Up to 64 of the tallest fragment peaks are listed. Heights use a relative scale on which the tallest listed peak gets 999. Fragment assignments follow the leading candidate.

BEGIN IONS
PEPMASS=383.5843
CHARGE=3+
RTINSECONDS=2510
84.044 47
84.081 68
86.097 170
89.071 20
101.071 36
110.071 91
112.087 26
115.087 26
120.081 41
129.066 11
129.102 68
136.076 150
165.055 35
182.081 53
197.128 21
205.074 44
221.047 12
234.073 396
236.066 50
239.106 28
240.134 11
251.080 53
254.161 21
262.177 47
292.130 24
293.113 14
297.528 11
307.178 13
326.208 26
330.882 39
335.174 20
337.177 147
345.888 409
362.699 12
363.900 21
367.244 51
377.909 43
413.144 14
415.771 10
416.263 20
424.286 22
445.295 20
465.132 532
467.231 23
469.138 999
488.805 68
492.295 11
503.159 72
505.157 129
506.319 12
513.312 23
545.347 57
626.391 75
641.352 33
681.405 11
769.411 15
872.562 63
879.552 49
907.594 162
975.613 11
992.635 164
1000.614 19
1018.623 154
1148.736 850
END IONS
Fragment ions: 416.263 y3; 626.391 y5; 992.635 y8; 254.161 b2; 367.244 b3; 262.177 b4++; 445.295 b7++; 975.613 y8-NH3; 506.319 b4-NH3; 872.562 b7-NH3; 1000.614 b8-NH3; 377.909 parent-NH3+++; 1148.736 parent; 84.044 Q-NH3 immonium; 86.097 L/I immonium; 101.071 Q immonium; 112.087 R-NH3 immonium
Match: RPLRPLRQL - 90%
Formula: C51H93N19O11
Monoisotopic mass: 1147.7302 Da
Share of listed intensity explained: 28%
Protein's organism: Homo sapiens
Measured neutral mass: 1147.731 Da
Order taken from the database: P5-L6, Q8-L9

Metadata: The sample was obtained from Homo sapiens. The sample: extract: MHC class I immunoprecipitated peptides. The spectra come from peptides that were not subjected to protease digestion. Measured on orbitrap.